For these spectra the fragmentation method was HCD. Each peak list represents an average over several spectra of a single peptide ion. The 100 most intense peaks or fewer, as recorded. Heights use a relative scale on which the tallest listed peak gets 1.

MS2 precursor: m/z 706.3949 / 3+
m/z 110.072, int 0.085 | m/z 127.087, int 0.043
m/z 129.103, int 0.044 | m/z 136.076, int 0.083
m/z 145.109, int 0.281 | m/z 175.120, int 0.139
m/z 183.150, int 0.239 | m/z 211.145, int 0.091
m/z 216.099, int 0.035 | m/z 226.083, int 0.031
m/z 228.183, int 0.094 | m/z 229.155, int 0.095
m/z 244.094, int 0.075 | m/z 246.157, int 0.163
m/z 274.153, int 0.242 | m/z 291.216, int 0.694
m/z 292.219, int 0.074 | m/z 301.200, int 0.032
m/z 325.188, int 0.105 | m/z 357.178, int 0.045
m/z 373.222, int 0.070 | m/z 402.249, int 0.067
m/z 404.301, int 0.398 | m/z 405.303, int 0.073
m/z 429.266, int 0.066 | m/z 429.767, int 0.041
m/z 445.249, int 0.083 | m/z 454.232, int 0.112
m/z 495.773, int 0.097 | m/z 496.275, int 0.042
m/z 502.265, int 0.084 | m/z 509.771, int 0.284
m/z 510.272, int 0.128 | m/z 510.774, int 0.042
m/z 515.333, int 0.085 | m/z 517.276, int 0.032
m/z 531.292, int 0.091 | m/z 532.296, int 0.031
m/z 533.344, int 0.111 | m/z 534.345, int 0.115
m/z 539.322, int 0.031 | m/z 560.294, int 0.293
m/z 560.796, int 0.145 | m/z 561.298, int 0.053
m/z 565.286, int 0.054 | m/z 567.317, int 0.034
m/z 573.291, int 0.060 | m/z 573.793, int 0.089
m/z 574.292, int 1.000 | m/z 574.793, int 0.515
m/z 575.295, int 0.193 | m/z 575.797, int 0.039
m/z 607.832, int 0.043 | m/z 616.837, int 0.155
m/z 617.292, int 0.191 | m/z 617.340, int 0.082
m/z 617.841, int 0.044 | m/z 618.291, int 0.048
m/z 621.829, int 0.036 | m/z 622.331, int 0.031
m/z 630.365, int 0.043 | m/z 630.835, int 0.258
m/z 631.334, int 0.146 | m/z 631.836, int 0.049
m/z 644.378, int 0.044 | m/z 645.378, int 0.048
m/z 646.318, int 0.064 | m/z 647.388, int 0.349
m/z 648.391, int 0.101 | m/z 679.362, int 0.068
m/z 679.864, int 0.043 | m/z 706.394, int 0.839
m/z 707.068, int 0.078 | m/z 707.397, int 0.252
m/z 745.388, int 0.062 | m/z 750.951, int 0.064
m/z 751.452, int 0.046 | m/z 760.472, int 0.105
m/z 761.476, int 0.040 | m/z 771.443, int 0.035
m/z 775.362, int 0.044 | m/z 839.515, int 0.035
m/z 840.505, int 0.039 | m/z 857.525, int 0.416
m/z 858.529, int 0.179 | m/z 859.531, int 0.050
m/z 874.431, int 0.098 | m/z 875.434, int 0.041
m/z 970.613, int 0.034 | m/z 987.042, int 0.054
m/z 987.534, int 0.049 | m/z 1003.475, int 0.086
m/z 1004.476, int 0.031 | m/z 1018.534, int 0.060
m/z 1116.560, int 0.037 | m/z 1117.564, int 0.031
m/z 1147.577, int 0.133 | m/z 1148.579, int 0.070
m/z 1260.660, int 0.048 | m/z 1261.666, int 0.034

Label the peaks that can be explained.
y1 +K[iTRAQ4plex] at 291.216 | y2 +L at 404.301 | y3 +E at 533.344 | y4 +N at 647.388 | y5 +I at 760.472 | y6 +P at 857.525 | y6++ at 429.266 | y7 +I at 970.613 | y10++ +K[iTRAQ4plex]EE at 750.951 | b1 +[iTRAQ4plex]-E at 274.153 | b2 +V at 373.222 | b3 +E at 502.265 | b4 +D at 617.292 | b5++ +K[iTRAQ4plex] at 445.249 | b6 +E at 1018.534 | b6++ at 509.771 | b7 +E at 1147.577 | b7++ at 574.292 | b8 +I at 1260.660 | b8++ at 630.835 | b9++ +P at 679.362 | y3-H2O at 515.333 | y4-NH3 at 630.365 | y6-H2O at 839.515 | y6-NH3 at 840.505 | b7-H2O++ at 565.286 | b8-H2O++ at 621.829 | a1 at 246.157 | parent+++ at 706.394 | int(IP-CO) at 183.150 | int(IP) at 211.145 | int(NE-CO) at 216.099 | int(NE-H2O) at 226.083 | int(NE) at 244.094 | int(PIN) at 325.188 | int(INE) at 357.178 | int(K[iTRAQ4plex]E) at 402.249 | int(PINE) at 454.232 | int(EDK[iTRAQ4plex]) at 517.276 | int(K[iTRAQ4plex]EE) at 531.292 | int(PINEL) at 567.317 | int(K[iTRAQ4plex]EEI) at 644.378 | int(EDK[iTRAQ4plex]E) at 646.318 | intact tag at 145.109 | y1 iso1 at 292.219 | y2 iso1 at 405.303 | y6++ iso1 at 429.767 | b6++ iso1 at 510.272 | b6++ iso2 at 510.774 | int(K[iTRAQ4plex]EE) iso1 at 532.296 | b7++ iso1 at 574.793 | b7++ iso2 at 575.295 | b7++ iso3 at 575.797 | b4 iso1 at 618.291 | b8-H2O++ iso1 at 622.331 | b8++ iso1 at 631.334 | b8++ iso2 at 631.836 | y4 iso1 at 648.391 | b9++ iso1 at 679.864 | y10++ iso1 at 751.452 | y5 iso1 at 761.476 | y6 iso1 at 858.529 | y6 iso2 at 859.531 | b7 iso1 at 1148.579 | b8 iso1 at 1261.666

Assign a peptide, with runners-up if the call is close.
[iTRAQ4plex]-EVEDK[iTRAQ4plex]EEIPINELK[iTRAQ4plex]
How sure: 99%

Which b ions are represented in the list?
b1, b2, b3, b4, b5, b6, b7, b8 and b9.

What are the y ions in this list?
y1, y2, y3, y4, y5, y6, y7 and y10.

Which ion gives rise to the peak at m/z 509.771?
m/z 509.771: b6++, the first 6 residues (EVEDKE), charge 2+.